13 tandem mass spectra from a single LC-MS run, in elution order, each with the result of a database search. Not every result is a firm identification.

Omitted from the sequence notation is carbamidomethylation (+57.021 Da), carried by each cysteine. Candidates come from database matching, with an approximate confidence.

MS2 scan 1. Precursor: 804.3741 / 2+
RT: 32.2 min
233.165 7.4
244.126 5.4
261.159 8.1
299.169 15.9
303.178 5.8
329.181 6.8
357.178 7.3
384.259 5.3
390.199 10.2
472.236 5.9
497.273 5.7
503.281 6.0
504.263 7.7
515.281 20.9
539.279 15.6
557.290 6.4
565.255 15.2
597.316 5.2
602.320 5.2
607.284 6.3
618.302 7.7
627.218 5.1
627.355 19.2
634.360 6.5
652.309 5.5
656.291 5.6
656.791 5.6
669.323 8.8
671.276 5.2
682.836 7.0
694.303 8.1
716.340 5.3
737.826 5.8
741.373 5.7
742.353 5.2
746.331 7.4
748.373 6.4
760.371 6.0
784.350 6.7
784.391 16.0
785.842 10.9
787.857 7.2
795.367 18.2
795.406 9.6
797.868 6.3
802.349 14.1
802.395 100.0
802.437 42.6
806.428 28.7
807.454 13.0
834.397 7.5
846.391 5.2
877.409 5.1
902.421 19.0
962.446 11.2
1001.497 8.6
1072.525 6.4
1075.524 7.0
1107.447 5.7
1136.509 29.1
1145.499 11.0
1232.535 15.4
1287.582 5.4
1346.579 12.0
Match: FLNSNEDCPNIQR as its M+1 isotope
Confidence in the match: 0.90
Alternatives: none found
PTMs: only the fixed ones
Matched intensity: 18%
Observed mass: 1606.734 Da (M+1 peak)
Residues the ladder does not order: F1-L2, N5-E6, D7-C8, P9-I11, Q12-R13
Interpreted peaks:
233.165	a2+
261.159	b2+
303.178	y2+
627.355	y5+
795.367	precursor-NH3++
802.349	b7-H2O+
902.421	y7+
1145.499	y9+
1232.535	y10+
1346.579	y11+

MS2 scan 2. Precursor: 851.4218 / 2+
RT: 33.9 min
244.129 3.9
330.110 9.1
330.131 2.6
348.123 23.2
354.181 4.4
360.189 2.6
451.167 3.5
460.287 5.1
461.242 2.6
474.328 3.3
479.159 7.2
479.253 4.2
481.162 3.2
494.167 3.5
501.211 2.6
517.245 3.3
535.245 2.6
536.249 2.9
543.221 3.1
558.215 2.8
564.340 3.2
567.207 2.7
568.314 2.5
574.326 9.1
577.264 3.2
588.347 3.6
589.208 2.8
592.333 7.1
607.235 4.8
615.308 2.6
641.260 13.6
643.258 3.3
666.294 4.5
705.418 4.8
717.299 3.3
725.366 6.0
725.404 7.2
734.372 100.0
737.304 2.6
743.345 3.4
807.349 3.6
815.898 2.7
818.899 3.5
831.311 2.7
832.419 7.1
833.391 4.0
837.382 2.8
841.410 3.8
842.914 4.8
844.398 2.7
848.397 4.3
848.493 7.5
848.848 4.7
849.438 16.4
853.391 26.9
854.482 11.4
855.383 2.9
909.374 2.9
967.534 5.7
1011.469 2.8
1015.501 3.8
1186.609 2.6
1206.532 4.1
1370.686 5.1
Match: AYPGGASMEIHQALTR
Confidence in the match: 0.99
Alternatives: none found
PTMs: none
Mass error: -0.8 ppm
Matched intensity: 43%
Observed mass: 1700.829 Da
Cleavage: one end was not made by the enzyme
Residues the ladder does not order: G4-A6, S7-M8, E9-I10, A13-R16
Interpreted peaks:
330.110	int. SME-H2O
348.123	int. SME
460.287	y4+
501.211	int. PGGASM
517.245	b6+
588.347	y5+
717.299	b8-H2O+
725.366	y14-H2O++
725.404	y6+
734.372	y14++
815.898	y15++
842.914	precursor-NH3++
967.534	y8+
1370.686	y13+

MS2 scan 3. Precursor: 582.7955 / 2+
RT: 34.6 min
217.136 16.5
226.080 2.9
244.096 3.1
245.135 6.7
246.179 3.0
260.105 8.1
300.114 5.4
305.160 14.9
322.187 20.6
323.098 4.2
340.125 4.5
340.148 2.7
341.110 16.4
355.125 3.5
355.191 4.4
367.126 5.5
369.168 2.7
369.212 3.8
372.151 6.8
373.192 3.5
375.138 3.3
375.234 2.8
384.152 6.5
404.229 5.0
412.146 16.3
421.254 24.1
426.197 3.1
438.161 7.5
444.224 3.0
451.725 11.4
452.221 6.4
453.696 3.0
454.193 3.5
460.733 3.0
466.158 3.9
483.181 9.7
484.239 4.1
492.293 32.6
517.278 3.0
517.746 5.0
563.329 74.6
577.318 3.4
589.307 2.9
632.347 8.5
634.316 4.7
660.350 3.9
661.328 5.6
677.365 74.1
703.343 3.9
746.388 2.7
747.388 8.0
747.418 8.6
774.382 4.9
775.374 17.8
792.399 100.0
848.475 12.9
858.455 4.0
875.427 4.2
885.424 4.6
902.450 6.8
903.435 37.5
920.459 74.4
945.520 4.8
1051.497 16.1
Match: IMQN(+0.98)NAAVFR
Confidence in the match: 0.95
Alternatives: none found
PTMs: deamidation on N4
Mass error: +0.6 ppm
Matched intensity: 59%
Observed mass: 1163.576 Da
Residues the ladder does not order: N4-N5, F9-R10
Interpreted peaks:
217.136	a2+
260.105	int. MQ
305.160	y2-NH3+
322.187	y2+
372.151	int. N(+0.98)NAA
373.192	b3+
404.229	y3-NH3+
421.254	y3+
452.221	y8-NH3++
460.733	y8++
492.293	y4+
563.329	y5+
660.350	y6-NH3+
775.374	y7-NH3+
792.399	y7+
903.435	y8-NH3+
920.459	y8+
1051.497	y9+

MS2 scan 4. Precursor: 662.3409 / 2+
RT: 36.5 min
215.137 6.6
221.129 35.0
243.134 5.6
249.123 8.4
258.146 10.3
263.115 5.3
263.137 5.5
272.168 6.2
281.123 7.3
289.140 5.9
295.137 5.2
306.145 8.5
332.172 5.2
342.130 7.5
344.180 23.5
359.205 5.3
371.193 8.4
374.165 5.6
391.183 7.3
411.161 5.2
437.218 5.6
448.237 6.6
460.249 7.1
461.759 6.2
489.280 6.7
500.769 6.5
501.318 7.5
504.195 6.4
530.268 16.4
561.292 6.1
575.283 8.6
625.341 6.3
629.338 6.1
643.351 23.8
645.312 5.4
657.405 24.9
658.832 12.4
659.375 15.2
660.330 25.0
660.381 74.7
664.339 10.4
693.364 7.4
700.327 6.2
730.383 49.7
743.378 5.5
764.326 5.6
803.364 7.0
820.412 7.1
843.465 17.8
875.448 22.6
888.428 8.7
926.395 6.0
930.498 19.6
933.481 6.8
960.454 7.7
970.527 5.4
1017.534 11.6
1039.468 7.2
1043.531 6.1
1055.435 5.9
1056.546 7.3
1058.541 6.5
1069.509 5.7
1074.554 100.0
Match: TFGSSLSLNSGPR as its M+1 isotope
Confidence in the match: 0.99
Alternatives: none found
PTMs: none
Matched intensity: 40%
Observed mass: 1322.667 Da (M+1 peak)
Residues the ladder does not order: T1-F2, N9-G11, P12-R13
Interpreted peaks:
221.129	a2+
249.123	b2+
272.168	y2+
306.145	b3+
530.268	y5+
575.283	b6-H2O+
625.341	y6-H2O+
643.351	y6+
730.383	y7+
843.465	y8+
930.498	y9+
1017.534	y10+
1056.546	y11-H2O+
1074.554	y11+

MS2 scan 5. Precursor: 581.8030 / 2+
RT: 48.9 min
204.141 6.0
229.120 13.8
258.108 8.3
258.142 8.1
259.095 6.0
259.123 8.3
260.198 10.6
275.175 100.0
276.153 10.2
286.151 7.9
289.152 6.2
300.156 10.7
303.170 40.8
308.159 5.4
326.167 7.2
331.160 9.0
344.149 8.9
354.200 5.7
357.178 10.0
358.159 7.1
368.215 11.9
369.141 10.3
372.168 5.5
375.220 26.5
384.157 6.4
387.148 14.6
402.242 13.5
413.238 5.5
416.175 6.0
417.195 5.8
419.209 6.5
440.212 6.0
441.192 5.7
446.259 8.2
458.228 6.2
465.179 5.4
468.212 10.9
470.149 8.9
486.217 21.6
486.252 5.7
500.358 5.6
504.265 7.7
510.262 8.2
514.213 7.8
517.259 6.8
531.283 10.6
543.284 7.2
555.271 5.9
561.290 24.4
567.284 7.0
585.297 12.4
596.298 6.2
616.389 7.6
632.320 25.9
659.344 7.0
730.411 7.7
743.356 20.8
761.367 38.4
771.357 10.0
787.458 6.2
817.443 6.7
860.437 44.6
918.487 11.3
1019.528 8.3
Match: (+26.02)-LYVEAGEVEK
Confidence in the match: 0.85
Alternatives: none found
PTMs: an acetaldehyde adduct on the N-terminus
Mass error: -0.3 ppm
Matched intensity: 58%
Observed mass: 1161.591 Da
Residues the ladder does not order: L1-Y2, E9-K10
Interpreted peaks:
229.120	int. VE
258.108	int. EAG
258.142	y2-H2O+
275.175	a2+
276.153	y2+
300.156	int. VEA
303.170	b2+
357.178	int. VEAG
358.159	int. EVE
375.220	y3+
387.148	int. EAGE
402.242	b3+
486.252	y4-H2O+
504.265	y4+
531.283	b4+
543.284	y5-H2O+
561.290	y5+
632.320	y6+
659.344	b6+
743.356	y7-H2O+
761.367	y7+
860.437	y8+

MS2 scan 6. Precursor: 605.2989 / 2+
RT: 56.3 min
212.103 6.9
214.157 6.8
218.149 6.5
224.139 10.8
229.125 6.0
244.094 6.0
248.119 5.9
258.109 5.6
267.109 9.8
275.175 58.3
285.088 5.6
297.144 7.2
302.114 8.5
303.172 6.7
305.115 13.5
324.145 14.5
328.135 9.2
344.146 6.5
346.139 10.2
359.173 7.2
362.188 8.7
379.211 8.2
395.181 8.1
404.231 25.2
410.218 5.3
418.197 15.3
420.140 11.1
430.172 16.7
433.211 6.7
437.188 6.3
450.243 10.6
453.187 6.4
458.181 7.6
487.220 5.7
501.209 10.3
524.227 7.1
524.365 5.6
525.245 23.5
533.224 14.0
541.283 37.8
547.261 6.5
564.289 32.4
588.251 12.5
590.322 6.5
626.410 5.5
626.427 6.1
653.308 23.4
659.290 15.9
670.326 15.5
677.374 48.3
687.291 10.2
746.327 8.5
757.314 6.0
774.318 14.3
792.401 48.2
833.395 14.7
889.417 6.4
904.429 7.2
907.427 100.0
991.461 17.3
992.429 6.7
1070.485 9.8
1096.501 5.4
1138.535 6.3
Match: (+26.02)-LYDDLNAGFR
Confidence in the match: 0.85
Alternatives: none found
PTMs: an acetaldehyde adduct on the N-terminus
Mass error: +0.5 ppm
Matched intensity: 42%
Observed mass: 1208.583 Da
Residues the ladder does not order: G8-R10
Interpreted peaks:
275.175	a2+
303.172	b2+
344.146	int. DDL
379.211	y3+
418.197	b3+
450.243	y4+
533.224	b4+
547.261	y5-NH3+
564.289	y5+
677.374	y6+
792.401	y7+
889.417	y8-H2O+
907.427	y8+
1070.485	y9+

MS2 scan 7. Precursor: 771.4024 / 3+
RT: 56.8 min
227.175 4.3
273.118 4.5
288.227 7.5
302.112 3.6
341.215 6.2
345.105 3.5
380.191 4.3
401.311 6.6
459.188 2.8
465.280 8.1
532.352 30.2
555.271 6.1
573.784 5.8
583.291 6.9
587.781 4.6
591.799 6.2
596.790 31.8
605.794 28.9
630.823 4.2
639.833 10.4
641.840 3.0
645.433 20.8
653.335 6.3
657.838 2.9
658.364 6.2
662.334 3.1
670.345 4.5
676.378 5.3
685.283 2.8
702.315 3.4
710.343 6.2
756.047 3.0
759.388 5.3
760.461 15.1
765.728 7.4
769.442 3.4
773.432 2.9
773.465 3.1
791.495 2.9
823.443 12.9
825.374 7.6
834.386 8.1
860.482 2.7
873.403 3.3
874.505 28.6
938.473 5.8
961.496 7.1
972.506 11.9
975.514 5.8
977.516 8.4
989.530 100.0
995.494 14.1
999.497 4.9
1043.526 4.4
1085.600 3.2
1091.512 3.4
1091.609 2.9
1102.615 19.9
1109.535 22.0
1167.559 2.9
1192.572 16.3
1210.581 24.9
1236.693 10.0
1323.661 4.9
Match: no peptide assigned
Observed mass: 2311.185 Da

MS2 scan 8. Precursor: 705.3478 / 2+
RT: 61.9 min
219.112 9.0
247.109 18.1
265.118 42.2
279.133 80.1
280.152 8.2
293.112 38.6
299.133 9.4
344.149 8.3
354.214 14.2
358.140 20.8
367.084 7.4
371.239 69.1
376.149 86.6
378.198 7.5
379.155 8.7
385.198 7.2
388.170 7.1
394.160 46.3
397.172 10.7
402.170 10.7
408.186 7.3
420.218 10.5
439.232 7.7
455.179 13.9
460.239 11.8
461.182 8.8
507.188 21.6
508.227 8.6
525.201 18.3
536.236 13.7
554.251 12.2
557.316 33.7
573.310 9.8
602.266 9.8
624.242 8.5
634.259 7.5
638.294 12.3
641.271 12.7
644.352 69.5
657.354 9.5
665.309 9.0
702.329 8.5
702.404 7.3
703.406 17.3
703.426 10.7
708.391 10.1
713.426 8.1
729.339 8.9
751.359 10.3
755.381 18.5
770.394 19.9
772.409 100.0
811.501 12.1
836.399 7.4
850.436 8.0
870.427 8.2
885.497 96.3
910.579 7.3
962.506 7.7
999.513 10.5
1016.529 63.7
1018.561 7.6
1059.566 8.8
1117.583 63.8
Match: (+42.01)-SYTMLQSWPVR
Confidence in the match: 0.90
Alternatives: none found
PTMs: acetylation on the N-terminus
Mass error: +0.1 ppm
Matched intensity: 60%
Observed mass: 1408.681 Da
Residues the ladder does not order: S1-Y2, P9-R11
Interpreted peaks:
265.118	a2+
293.112	b2+
354.214	y3-NH3+
371.239	y3+
376.149	b3-H2O+
378.198	y6-NH3++
394.160	b3+
507.188	b4-H2O+
525.201	b4+
557.316	y4+
638.294	b5+
644.352	y5+
755.381	y6-NH3+
772.409	y6+
885.497	y7+
999.513	y8-NH3+
1016.529	y8+
1117.583	y9+

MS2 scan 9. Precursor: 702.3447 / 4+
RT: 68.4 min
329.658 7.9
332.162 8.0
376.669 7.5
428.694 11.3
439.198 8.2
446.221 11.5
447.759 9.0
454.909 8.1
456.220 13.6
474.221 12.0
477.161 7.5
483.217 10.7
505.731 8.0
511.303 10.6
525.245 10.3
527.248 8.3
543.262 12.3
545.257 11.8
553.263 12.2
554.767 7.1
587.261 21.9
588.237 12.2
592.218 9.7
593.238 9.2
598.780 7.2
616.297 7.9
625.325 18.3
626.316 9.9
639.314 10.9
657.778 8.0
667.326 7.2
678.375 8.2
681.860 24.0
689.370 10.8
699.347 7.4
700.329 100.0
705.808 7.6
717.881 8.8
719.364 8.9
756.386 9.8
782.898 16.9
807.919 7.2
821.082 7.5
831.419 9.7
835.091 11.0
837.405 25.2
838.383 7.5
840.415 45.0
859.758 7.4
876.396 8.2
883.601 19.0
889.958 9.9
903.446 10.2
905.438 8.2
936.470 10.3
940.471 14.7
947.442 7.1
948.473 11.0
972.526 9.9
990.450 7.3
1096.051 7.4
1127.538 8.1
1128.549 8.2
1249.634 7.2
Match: VMTPNPESATVDMAIVEALHIMHN(+0.98)GK
Confidence in the match: 0.70
Alternatives: none found
Observed mass: 2805.350 Da
Interpreted peaks:
332.162	b3+
439.198	y4-NH3+
454.909	y12+++
456.220	y4+
525.245	b5-H2O+
543.262	b5+
587.261	y5+
625.325	y11++
681.860	y12++
782.898	y14++
831.419	y15-H2O++
837.405	y7+
838.383	b8-H2O+
840.415	y15++
889.958	y16++
940.471	y17++
1127.538	b11+
1128.549	b11+ 13C
1249.634	y11+

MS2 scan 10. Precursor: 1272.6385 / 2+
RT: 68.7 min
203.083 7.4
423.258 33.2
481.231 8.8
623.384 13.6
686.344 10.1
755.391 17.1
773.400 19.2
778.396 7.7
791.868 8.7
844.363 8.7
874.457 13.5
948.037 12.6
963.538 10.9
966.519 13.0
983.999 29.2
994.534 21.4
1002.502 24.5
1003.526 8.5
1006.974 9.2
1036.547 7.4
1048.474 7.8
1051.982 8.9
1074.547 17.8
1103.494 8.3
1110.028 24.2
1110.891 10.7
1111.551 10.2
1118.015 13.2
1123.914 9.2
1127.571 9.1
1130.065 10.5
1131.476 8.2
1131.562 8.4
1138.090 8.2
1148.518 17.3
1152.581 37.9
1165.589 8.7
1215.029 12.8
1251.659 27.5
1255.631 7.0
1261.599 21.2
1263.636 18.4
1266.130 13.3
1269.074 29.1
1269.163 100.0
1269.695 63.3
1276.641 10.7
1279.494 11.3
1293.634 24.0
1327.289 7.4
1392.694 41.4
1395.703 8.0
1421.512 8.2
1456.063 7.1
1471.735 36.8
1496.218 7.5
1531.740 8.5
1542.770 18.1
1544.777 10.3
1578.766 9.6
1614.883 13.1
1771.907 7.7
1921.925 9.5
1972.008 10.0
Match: AIADATSLTQASYVGEDVESILYK
Confidence in the match: 0.35
Alternatives: none found
Observed mass: 2543.262 Da
Interpreted peaks:
423.258	y3+
623.384	y5+
966.519	y8+
1152.581	y10+
1251.659	y11+
1263.636	precursor-H2O++
1293.634	b13+
1392.694	b14+
1578.766	b16+
1921.925	b19+

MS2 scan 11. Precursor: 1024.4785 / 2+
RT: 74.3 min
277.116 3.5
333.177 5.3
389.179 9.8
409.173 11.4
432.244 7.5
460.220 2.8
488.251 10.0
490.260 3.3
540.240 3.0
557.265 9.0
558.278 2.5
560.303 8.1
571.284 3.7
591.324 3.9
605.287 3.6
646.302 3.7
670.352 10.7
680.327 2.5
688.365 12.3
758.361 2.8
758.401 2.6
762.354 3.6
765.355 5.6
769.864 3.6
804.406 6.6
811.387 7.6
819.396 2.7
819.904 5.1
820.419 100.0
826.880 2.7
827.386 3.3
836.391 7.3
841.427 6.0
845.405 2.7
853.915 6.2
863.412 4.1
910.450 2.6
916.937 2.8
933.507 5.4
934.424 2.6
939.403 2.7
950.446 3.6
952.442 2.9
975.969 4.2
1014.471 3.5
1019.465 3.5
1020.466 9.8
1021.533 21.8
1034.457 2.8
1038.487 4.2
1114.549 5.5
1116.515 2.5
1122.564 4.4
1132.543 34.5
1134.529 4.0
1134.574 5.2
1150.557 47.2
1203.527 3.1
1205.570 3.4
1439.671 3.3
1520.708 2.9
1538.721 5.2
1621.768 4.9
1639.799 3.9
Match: FVEGDTITGGDLYATVFEN
Confidence in the match: 0.90
Alternatives: none found
PTMs: none
Mass error: +0.1 ppm
Matched intensity: 7%
Observed mass: 2046.942 Da
Cleavage: one end was not made by the enzyme
Residues the ladder does not order: F1-T8, G9-L12, T15-V16, F17-N19
Interpreted peaks:
409.173	y3+
680.327	y6+
845.405	b8-H2O+
863.412	b8+
1205.570	b12+
1439.671	b14+
1621.768	b16-H2O+
1639.799	b16+

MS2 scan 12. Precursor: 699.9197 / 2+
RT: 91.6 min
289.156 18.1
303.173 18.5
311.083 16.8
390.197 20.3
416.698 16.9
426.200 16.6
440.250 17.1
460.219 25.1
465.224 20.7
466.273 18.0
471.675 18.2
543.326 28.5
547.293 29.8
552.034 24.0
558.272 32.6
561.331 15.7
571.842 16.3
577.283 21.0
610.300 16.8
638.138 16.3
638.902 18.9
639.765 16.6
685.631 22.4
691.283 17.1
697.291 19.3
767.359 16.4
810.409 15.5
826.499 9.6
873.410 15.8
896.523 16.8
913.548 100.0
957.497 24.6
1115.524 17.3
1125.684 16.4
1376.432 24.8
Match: VSSLVSGLLTIGPR
Confidence in the match: 0.75
Alternatives: none found
Observed mass: 1397.825 Da
Interpreted peaks:
543.326	y5+
826.499	y8+
896.523	y9-NH3+
913.548	y9+
1125.684	y11+

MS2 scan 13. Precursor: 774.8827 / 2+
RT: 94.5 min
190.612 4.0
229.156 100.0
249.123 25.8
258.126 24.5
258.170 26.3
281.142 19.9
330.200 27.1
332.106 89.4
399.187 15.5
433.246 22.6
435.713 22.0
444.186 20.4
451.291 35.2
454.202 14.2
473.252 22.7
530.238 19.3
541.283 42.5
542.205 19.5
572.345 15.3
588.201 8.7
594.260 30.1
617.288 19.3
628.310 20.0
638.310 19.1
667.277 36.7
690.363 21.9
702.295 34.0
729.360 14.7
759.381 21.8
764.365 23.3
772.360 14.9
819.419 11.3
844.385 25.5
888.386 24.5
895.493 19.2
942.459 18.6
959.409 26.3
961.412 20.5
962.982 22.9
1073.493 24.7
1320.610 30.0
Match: SDELDAAWALFTPL
Confidence in the match: 0.90
Alternatives: none found
PTMs: none
Mass error: +0.0 ppm
Matched intensity: 39%
Observed mass: 1547.751 Da
Cleavage: one end was not made by the enzyme
Residues the ladder does not order: S1-E3, L4-A7, L10-F11, P13-L14
Interpreted peaks:
229.156	y2+
330.200	y3+
332.106	b3+
433.246	int. ALFT
444.186	int. DAAW
542.205	b5-H2O+
572.345	y5-H2O+
702.295	b7+
888.386	b8+
959.409	b9+
1320.610	b12+

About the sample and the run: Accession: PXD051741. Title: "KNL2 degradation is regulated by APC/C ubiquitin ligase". The origin of the sample is Arabidopsis thaliana. Conditions of this sample: extract: IgG bead affinity purification, in-gel tryptic digest. The digest was prepared with trypsin. For these measurements the instrument was maXis.